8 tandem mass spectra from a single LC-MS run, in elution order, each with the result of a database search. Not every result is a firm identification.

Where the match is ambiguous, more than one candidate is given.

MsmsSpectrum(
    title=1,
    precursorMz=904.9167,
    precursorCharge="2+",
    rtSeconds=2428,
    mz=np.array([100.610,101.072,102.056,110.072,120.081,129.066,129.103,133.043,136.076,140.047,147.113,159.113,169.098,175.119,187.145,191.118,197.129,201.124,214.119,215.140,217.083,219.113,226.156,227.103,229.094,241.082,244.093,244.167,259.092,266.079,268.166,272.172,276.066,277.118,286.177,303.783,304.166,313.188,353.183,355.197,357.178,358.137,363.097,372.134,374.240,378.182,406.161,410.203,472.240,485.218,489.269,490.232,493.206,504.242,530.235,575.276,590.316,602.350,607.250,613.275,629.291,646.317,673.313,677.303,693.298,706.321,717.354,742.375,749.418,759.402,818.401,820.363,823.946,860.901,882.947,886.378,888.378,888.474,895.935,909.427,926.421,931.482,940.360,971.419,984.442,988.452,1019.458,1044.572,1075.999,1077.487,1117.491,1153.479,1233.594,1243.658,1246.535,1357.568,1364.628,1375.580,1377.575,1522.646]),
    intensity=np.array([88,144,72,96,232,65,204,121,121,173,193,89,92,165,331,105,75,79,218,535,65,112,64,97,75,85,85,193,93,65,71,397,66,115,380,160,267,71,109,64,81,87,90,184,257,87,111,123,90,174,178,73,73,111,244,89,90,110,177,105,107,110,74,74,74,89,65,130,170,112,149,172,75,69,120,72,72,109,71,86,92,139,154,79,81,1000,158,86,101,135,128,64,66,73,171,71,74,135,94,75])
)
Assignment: TLAFEEQ(deam)PANVNDC(cam)AK as its M+1 isotope
Confidence: 0.90
Ions assigned:
102.06: E immonium
120.08: F immonium
129.10: y1-H2O
133.04: C(cam) immonium
147.11: y1
187.15: a2
197.13: b2-H2O
201.12: y2-NH3
215.14: b2
268.17: b3-H2O
286.18: b3
378.18: y3
406.16: int(FEE)
493.21: y4
607.25: y5
673.31: b6-H2O
706.32: y6
820.36: b7
988.45: b9
1117.49: y10
1246.54: y11
1357.57: y12-H2O
1375.58: y12
1522.65: y13

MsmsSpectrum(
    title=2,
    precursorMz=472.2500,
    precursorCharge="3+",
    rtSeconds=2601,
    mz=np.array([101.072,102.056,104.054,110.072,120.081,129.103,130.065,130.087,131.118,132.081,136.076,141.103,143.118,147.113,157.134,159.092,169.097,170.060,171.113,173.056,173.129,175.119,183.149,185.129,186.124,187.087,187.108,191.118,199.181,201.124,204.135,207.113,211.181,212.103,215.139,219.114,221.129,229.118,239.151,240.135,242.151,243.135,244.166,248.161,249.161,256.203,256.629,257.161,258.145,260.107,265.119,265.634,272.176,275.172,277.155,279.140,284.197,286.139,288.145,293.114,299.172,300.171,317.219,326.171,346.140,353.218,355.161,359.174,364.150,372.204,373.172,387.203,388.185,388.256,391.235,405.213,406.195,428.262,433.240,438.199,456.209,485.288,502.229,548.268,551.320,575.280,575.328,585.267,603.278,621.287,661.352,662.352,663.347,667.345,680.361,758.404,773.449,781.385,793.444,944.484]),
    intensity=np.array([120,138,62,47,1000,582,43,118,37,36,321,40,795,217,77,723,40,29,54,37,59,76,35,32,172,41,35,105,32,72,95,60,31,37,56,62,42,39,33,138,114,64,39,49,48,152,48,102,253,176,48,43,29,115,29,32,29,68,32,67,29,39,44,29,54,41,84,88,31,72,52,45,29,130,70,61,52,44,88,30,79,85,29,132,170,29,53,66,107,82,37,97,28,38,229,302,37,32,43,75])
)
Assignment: EKDTFIEYLQK as its M+1 isotope
Confidence: 0.99
Ions assigned:
101.07: Q immonium
102.06: a1
120.08: F immonium
129.10: y1-H2O
130.09: y1-NH3
136.08: Y immonium
147.11: y1
187.09: b3²⁺
240.14: b2-H2O
257.16: y2-H2O
258.15: b2
275.17: y2
346.14: int(DTF-H2O)
355.16: b3-H2O
359.17: b6-NH3²⁺
364.15: int(DTF)
373.17: b3
388.19: int(IEY-H2O)
388.26: y3
405.21: int(YLQ)
406.20: int(IEY)
456.21: b4-H2O
551.32: y4
603.28: b5-H2O
621.29: b5
662.35: y5-H2O
680.36: y5
793.44: y6

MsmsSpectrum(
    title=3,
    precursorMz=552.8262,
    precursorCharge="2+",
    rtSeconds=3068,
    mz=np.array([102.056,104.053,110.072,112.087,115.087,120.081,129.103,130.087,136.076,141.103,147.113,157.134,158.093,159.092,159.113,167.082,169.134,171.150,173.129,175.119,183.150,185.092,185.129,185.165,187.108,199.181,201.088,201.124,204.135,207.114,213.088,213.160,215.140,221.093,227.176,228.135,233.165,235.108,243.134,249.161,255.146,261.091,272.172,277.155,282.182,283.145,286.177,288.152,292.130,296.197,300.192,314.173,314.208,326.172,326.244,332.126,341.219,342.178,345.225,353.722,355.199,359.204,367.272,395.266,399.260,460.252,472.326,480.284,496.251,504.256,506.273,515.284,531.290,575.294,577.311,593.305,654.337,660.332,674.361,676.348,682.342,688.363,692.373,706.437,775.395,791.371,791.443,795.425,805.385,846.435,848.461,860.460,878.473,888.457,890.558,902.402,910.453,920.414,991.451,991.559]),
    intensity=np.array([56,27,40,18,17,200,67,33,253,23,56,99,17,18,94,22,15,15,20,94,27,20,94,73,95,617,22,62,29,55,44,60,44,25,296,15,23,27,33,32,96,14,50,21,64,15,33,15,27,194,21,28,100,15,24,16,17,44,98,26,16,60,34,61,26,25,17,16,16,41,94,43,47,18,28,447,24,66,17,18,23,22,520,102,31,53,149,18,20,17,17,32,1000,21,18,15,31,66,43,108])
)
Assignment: ILSVVSFSPR
Confidence: 0.99
Ions assigned:
112.09: R-NH3 immonium
120.08: F immonium
158.09: y1-NH3
159.11: int(SV-CO)
167.08: int(SP-H2O)
173.13: int(LS-CO)
175.12: y1
185.09: int(SP)
187.11: int(SV)
199.18: a2
201.12: int(LS)
207.11: int(SF-CO)
227.18: b2
235.11: int(SF)
255.15: y2-NH3
272.17: y2
282.18: int(LSV-H2O)
286.18: int(SVV)
288.15: y5-H2O²⁺
296.20: b3-H2O
300.19: int(LSV)
314.21: b3
342.18: y3-NH3
359.20: y3
395.27: b4-H2O
399.26: int(LSVV)
506.27: y4
575.29: y5-H2O
593.31: y5
674.36: y6-H2O
692.37: y6
791.44: y7
860.46: y8-H2O
878.47: y8
991.56: y9

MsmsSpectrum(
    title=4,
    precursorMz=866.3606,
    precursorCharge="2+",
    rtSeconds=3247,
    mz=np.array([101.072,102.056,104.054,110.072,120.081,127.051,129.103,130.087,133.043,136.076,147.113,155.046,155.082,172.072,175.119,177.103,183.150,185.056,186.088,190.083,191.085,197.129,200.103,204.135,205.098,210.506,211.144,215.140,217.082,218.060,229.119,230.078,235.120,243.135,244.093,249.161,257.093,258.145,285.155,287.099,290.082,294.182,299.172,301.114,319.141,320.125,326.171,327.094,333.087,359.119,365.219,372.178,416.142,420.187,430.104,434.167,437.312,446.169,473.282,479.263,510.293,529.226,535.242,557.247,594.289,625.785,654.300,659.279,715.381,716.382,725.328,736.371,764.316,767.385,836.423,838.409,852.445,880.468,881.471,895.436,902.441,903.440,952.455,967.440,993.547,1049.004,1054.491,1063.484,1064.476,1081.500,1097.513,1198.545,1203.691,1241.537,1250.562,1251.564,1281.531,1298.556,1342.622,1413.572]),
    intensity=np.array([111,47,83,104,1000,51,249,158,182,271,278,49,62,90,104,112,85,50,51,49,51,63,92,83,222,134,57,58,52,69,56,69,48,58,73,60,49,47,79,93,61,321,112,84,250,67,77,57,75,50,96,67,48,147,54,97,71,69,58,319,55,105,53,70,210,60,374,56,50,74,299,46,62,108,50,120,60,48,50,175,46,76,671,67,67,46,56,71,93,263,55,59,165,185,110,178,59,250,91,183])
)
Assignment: FGNN(deam)GC(cam)EGGLMDNAFK
Confidence: 0.95
Ions assigned:
102.06: E immonium
104.05: M immonium
120.08: F immonium
129.10: y1-H2O
130.09: y1-NH3
133.04: C(cam) immonium
147.11: y1
172.07: int(GN)
177.10: a2
186.09: int(NA)
205.10: b2
218.06: int(GC(cam))
230.08: int(NN(deam))
244.09: int(EGG)
287.10: int(GNN(deam))
290.08: int(C(cam)E)
294.18: y2
301.11: int(DNA)
319.14: b3
333.09: int(N(deam)GC(cam))
365.22: y3
434.17: b4
479.26: y4
594.29: y5
725.33: y6
764.32: y14²⁺
838.41: y7
895.44: y8
952.46: y9
1063.48: y10-H2O
1064.48: y10-NH3
1081.50: y10
1241.54: y11
1281.53: y12-NH3
1298.56: y12
1413.57: y13

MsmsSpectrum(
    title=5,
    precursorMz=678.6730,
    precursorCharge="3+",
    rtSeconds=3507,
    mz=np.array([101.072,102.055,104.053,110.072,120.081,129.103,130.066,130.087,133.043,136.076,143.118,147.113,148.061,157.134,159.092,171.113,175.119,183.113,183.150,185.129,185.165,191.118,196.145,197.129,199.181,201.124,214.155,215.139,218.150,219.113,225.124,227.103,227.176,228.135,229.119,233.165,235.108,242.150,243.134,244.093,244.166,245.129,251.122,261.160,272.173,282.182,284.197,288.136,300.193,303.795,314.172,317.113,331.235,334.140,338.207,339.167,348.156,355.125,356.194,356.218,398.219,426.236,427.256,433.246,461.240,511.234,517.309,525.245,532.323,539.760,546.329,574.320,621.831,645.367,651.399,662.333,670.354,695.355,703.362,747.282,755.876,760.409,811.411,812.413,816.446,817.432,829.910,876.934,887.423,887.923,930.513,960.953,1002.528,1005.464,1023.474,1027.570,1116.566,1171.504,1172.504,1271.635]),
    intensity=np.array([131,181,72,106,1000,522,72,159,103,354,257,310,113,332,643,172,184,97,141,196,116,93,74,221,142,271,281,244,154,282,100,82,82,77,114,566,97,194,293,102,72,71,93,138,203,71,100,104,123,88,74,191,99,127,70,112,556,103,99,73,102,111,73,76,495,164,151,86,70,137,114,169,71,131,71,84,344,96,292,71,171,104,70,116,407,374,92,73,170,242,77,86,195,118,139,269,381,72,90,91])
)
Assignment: LFN(deam)SGDKDEPLGGWTIQR
Confidence: 0.95
Ions assigned:
101.07: Q immonium
102.06: E immonium
120.08: F immonium
159.09: W immonium
175.12: y1
228.14: int(LGG)
233.17: a2
261.16: b2
517.31: y4
760.41: y6
817.43: y7
829.91: y15²⁺
887.42: y16²⁺
887.92: y16²⁺+i
930.51: y8
960.95: y17²⁺
1027.57: y9
1271.64: y11

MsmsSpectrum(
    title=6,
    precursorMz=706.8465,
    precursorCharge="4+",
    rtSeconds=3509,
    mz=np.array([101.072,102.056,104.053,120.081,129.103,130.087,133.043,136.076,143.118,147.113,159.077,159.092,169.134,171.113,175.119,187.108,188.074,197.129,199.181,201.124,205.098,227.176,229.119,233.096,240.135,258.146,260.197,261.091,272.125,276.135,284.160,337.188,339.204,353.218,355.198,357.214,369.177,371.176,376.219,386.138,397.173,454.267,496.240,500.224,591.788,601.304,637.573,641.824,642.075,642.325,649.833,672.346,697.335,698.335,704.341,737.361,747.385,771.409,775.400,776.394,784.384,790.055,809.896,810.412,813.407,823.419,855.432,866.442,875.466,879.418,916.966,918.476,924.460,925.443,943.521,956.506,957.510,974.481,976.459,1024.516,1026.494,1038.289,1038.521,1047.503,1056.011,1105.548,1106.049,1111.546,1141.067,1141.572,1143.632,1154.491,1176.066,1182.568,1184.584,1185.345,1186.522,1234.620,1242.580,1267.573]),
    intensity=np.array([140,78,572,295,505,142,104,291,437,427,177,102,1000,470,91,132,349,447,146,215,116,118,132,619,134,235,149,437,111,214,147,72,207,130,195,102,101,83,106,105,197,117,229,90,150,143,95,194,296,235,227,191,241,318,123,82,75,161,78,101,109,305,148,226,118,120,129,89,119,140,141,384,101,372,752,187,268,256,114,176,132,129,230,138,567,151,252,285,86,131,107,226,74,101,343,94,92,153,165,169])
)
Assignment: MEPVSAVYDTIKEQQ(deam)KNDEELTQK
Confidence: 0.45
Not ruled out: MEPVSAVYDTIKEQ(deam)QKNDEELTQK (0.40); MEPVSAVYDTIKEQQKN(deam)DEELTQK (0.10)
These differ only in where the modification sits.
Ions assigned for the first candidate:
101.07: Q immonium
102.06: E immonium
104.05: M immonium
129.10: y1-H2O
130.09: y1-NH3
136.08: Y immonium
147.11: y1
233.10: a2
258.15: y2-NH3
261.09: b2
284.16: int(PVS)
355.20: int(PVSA)
357.21: int(VSAV)
376.22: y3
454.27: int(PVSAV)
641.82: y22⁴⁺
642.08: y22⁴⁺+i
642.33: y22⁴⁺+2i
704.34: y17³⁺
737.36: y18³⁺
747.39: y6
790.06: y20³⁺
809.90: y13²⁺
855.43: y22³⁺
866.44: y14²⁺
916.97: y15²⁺
974.48: y16²⁺
976.46: y8
1047.50: y17-NH3²⁺
1056.01: y17²⁺
1105.55: y18²⁺
1106.05: y18²⁺+i
1141.07: y19²⁺
1141.57: y19²⁺+i
1176.07: y20-NH3²⁺
1184.58: y20²⁺

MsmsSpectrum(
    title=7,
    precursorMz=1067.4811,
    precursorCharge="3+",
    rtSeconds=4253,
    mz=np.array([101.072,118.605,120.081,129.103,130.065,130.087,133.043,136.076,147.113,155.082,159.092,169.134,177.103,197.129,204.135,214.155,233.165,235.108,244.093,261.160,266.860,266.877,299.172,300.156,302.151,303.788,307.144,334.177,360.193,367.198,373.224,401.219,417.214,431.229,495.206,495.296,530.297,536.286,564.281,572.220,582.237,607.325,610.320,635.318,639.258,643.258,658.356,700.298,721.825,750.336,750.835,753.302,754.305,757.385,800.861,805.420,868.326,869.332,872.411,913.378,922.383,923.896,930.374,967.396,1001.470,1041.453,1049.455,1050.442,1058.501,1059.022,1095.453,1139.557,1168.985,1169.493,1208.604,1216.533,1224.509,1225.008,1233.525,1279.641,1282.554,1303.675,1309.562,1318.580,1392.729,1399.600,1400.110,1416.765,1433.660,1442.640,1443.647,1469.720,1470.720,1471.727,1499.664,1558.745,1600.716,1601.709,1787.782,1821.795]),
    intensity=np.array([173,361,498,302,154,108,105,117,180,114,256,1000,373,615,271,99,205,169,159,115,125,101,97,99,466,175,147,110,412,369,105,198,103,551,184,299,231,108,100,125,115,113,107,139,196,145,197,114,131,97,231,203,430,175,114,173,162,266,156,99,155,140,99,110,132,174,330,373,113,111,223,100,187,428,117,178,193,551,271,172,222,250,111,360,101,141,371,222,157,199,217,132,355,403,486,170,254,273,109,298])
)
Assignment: GFPVYAVQFGGEC(cam)WTGPESEQDFDKYGK as its M+2 isotope
Confidence: 0.98
Ions assigned:
101.07: Q immonium
120.08: F immonium
129.10: y1-H2O
130.09: y1-NH3
133.04: C(cam) immonium
136.08: Y immonium
147.11: y1
159.09: W immonium
177.10: a2
204.14: y2
244.09: int(GGE)
299.17: int(AVQ)
302.15: b3
334.18: int(VYA)
360.19: int(PVY)
367.20: y3
373.22: a4
401.22: b4
431.23: int(PVYA)
495.30: y4
530.30: int(PVYAV)
536.29: a5
564.28: b5
607.33: a6
610.32: y5
635.32: b6
658.36: int(PVYAVQ)
721.83: y12²⁺
750.34: y13²⁺
750.84: y13²⁺+i
757.39: y6
800.86: y14²⁺
872.41: y7
1095.45: y19²⁺
1168.99: y20²⁺
1169.49: y20²⁺+i
1216.53: y10
1224.51: y21-NH3²⁺
1225.01: y21-NH3²⁺+i
1282.55: y22²⁺
1309.56: y23-NH3²⁺
1399.60: y24²⁺
1400.11: y24²⁺+i
1442.64: y12
1443.65: y12+i
1499.66: y13
1600.72: y14
1601.71: y14+i

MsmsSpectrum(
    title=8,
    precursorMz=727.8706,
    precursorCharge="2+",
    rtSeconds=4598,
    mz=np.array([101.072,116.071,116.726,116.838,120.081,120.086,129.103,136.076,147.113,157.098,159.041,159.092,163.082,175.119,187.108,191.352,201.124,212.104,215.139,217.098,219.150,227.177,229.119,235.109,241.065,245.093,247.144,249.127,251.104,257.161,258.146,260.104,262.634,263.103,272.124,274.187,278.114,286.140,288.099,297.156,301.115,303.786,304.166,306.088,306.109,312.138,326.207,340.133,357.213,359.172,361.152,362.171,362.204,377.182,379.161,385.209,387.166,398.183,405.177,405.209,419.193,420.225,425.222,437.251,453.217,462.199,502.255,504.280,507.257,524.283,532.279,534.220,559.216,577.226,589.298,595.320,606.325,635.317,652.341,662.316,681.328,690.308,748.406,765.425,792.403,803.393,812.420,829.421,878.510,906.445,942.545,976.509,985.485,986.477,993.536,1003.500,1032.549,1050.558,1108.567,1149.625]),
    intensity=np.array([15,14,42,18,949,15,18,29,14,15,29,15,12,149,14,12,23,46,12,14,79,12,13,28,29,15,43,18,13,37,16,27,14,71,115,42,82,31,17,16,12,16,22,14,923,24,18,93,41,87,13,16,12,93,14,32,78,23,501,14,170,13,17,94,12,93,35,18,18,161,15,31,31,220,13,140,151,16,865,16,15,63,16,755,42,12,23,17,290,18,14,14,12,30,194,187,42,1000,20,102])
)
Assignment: (carb)-DFVGDIIGASYVR
Confidence: 0.90
Ions assigned:
120.08: F immonium
129.10: int(VG-CO)
136.08: Y immonium
157.10: int(VG)
159.04: b1
175.12: y1
201.12: int(DI-CO)
219.15: int(FV-CO)
227.18: int(II)
229.12: int(DI)
247.14: int(FV)
251.10: int(SY)
257.16: y2-NH3
272.12: int(VGD)
274.19: y2
278.11: a2
286.14: int(GDI)
288.10: b2-H2O
304.17: int(FVG)
306.11: b2
377.18: a3
379.16: int(GASY)
385.21: int(VGDI)
387.17: b3-H2O
405.18: b3
419.19: int(FVGD)
420.23: y3-NH3
437.25: y3
462.20: b4
507.26: y4-NH3
524.28: y4
559.22: b5-H2O
577.23: b5
595.32: y5
635.32: y6-NH3
652.34: y6
662.32: a6
690.31: b6
748.41: y7-NH3
765.43: y7
803.39: b7
878.51: y8
976.51: y9-NH3
993.54: y9
1032.55: y10-H2O
1050.56: y10
1149.63: y11

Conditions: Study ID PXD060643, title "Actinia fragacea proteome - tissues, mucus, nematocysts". The sample material stems from Actinia fragacea. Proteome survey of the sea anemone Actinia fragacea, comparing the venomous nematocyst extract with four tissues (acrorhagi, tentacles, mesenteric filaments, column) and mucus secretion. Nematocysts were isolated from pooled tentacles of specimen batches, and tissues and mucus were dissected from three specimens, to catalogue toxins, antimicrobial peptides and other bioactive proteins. Conditions of this sample: extract: SDT buffer protein extract, trypsin digest. The proteins had been digested by trypsin. Measured on Q Exactive HF (HCD).